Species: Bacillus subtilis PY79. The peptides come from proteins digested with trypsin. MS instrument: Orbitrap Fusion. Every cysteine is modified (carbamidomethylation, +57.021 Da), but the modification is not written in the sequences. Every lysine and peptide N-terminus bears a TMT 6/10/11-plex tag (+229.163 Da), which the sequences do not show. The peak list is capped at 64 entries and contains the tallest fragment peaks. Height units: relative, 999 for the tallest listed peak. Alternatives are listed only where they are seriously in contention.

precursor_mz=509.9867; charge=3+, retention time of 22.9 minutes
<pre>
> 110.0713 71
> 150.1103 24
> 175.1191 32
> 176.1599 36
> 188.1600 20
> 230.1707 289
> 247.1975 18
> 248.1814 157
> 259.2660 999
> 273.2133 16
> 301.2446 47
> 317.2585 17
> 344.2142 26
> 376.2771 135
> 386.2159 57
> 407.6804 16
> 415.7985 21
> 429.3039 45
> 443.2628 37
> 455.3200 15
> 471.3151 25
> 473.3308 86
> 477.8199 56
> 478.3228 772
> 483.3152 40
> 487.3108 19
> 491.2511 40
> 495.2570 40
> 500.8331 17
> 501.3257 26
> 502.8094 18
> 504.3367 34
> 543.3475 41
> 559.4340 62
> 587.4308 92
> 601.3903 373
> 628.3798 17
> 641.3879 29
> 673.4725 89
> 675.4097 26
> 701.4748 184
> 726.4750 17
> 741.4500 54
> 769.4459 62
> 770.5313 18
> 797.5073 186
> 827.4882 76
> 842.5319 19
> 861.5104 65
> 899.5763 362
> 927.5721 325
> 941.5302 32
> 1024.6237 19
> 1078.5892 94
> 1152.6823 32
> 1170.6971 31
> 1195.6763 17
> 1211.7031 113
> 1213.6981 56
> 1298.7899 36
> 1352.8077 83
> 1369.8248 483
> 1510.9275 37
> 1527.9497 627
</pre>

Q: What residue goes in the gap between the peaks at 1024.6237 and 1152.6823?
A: That is a gap of 128.0586, so it matches glutamine (Q) (residue mass 128.0586).

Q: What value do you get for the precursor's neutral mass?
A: 1526.938 Da. Working: subtract the proton mass 1.00728 from the m/z, then multiply by 3.

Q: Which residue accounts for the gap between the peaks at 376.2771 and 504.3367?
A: The spacing comes out at 128.0596. That corresponds to glutamine (Q), residue mass 128.0586.

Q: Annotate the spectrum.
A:
ion	m/z
y1 +K	376.2771
y2 +Q	504.3367
y3 +P	601.3903
y5 +PE	827.4882
y6 +N	941.5302
b1 +K	587.4308
b2 +N	701.4748
b4 +PE	927.5721
b5 +P	1024.6237
b6 +Q	1152.6823
y2-NH3	487.3108
a1	559.4340
a3	770.5313
a4	899.5763
precursor	1527.9497
whole tag	230.1707

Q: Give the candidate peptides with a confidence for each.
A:
* KNPEPQK (0.99)

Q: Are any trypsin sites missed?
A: Number missed: 1, directly after K1.

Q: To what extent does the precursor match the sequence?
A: A theoretical m/z of 509.9869 puts the error at -0.4 ppm.